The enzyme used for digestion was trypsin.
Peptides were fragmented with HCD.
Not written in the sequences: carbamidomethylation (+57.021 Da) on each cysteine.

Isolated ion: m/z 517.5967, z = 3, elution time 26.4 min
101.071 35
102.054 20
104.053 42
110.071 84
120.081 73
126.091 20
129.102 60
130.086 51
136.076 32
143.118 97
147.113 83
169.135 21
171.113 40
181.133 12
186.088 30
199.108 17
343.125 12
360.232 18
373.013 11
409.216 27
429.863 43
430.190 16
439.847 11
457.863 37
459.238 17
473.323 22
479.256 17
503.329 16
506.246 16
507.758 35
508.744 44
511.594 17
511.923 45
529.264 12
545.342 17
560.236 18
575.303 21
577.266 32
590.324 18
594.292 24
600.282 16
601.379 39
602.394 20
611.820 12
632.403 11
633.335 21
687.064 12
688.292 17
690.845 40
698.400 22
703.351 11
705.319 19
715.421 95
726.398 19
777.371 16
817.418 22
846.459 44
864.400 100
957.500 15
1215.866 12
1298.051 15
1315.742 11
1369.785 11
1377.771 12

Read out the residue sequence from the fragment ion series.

In neutral form, the 3+ precursor at m/z 517.5967 has a mass of 1549.768 Da.

y fragments, read from the C-terminus, starting with one water and one proton (19.018):
y1 147.113: +128.095 = K
y3 360.232: +213.119 = possibly G + R, or N + V
y4 473.323: +113.091 = L/I
y5 601.379: +128.056 = Q
y6 715.421: +114.042 = N
y7 846.459: +131.038 = M
Taking the last y ion from MH+ leaves 704.32 = a stretch that the mass alone does not identify

The b-ion series, read from the N-terminus, with a start of 1.007 (one proton):
b? 171.113: +170.106 = possibly A + V, or G + L/I
b? 430.190: +259.077 = a stretch that the mass alone does not identify
b? 577.266: +147.076 = F
b? 705.319: +128.053 = Q

Partial sequence: [170.106 Da][259.077 Da]FQMNQL[213.119 Da]K. I and L are not distinguished.

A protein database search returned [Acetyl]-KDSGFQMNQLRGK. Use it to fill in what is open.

The gap of 170.106 is [Acetyl]-K, calculated 170.106.
The gap of 259.077 is DSG, calculated 259.080.
The gap of 213.119 is RG, calculated 213.123.
Peptide mass: 1549.767 Da (calculated).

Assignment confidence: 99%
Marked peaks: {"immonium Q": 101.071, "immonium M": 104.053, "immonium F": 120.081, "y1-H2O": 129.102, "y1-NH3": 130.086, "a1": 143.118, "y1": 147.113, "b1": 171.113, "y3": 360.232, "b4": 430.190, "y4": 473.323, "y8-NH3^2+": 479.256, "prec-H2O^3+": 511.594, "prec-NH3^3+": 511.923, "b5-NH3": 560.236, "b5": 577.266, "y5": 601.379, "y11^2+": 633.335, "b6-NH3": 688.292, "y12^2+": 690.845, "y6-NH3": 698.400, "b6": 705.319, "y6": 715.421, "y7": 846.459, "y8-NH3": 957.500}